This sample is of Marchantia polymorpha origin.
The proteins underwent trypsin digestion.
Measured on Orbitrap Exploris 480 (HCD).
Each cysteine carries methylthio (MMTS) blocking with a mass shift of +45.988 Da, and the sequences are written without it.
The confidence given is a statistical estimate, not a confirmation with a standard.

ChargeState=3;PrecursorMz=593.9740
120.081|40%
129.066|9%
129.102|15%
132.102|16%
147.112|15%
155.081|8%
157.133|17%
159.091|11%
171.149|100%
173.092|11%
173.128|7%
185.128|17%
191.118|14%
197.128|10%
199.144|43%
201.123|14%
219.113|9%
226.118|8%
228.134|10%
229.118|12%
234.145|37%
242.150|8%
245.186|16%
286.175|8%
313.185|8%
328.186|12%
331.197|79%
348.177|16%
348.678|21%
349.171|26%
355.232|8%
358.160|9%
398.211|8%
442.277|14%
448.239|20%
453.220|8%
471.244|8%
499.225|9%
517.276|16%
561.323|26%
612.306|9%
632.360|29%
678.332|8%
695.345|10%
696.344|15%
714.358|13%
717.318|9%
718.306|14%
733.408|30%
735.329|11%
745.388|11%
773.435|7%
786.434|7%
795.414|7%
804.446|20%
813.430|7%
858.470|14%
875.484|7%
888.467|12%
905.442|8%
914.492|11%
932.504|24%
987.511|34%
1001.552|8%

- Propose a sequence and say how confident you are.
  FANTTEALGAATALVDSK (0.99)

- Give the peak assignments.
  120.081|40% immonium F
129.066|9% ?
129.102|15% y1-18
132.102|16% ?
147.112|15% y1
155.081|8% ?
157.133|17% ?
159.091|11% ?
171.149|100% ?
173.092|11% ?
173.128|7% ?
185.128|17% ?
191.118|14% a2
197.128|10% ?
199.144|43% ?
201.123|14% ?
219.113|9% b2
226.118|8% ?
228.134|10% ?
229.118|12% ?
234.145|37% y2
242.150|8% internal ALG
245.186|16% ?
286.175|8% internal TAL
313.185|8% internal ALGA
328.186|12% internal LVD
331.197|79% ?
348.177|16% ?
348.678|21% ?
349.171|26% y3
355.232|8% ?
358.160|9% ?
398.211|8% ?
442.277|14% ?
448.239|20% y4
453.220|8% ?
471.244|8% ?
499.225|9% ?
517.276|16% ?
561.323|26% y5
612.306|9% ?
632.360|29% y6
678.332|8% ?
695.345|10% ?
696.344|15% ?
714.358|13% ?
717.318|9% b7-18
718.306|14% b7-17
733.408|30% y7
735.329|11% b7
745.388|11% ?
773.435|7% ?
786.434|7% y8-18
795.414|7% ?
804.446|20% y8
813.430|7% ?
858.470|14% ?
875.484|7% y9
888.467|12% ?
905.442|8% b9
914.492|11% y10-18
932.504|24% y10
987.511|34% ?
1001.552|8% ?

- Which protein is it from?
  Nop domain-containing protein (AXG93_3105s1200, A0A176WKQ4), residues 148 to 165.

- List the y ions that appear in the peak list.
  y1, y2, y3, y4, y5, y6, y7, y8, y9 and y10.